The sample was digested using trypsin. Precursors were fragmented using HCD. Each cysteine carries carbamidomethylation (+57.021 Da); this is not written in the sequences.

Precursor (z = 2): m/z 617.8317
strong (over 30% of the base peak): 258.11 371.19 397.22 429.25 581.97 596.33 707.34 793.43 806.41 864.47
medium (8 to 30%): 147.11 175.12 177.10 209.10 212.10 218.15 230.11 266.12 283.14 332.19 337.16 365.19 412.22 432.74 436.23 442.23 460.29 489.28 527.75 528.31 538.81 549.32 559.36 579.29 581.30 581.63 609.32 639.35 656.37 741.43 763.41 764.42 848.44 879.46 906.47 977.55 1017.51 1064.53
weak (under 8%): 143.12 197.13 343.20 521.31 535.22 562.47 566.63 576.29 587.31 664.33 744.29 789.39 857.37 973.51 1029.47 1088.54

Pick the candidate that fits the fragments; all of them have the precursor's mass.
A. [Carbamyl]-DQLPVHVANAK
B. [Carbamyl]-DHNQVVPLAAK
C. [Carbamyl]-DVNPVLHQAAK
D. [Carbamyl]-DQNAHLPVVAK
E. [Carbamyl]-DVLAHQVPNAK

E, [Carbamyl]-DVLAHQVPNAK. b and y ions that find a matching peak: 7 for A, 5 for B, 8 for C, 5 for D and 21 for E.

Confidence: near certain, 99%
Assignments:
429.25 y4
258.11 b2
806.41 b7
793.43 y7
864.47 y8
707.34 b6
371.19 b3
397.22 y7++
656.37 y6
528.31 y5
147.11 y1
489.28 y9++
538.81 y10++
977.55 y9
579.29 b5
432.74 y8++
218.15 y2
609.32 precursor-NH3++
212.10 int PN
639.35 y6-NH3
436.23 int AHQV
283.14 int PNA
442.23 b4
412.22 y4-NH3
365.19 int HQV
337.16 int AHQ
266.12 int HQ
1017.51 b9
209.10 int AH
230.11 a2
332.19 y3
343.20 a3
1088.54 b10
789.39 b7-NH3
197.13 int VP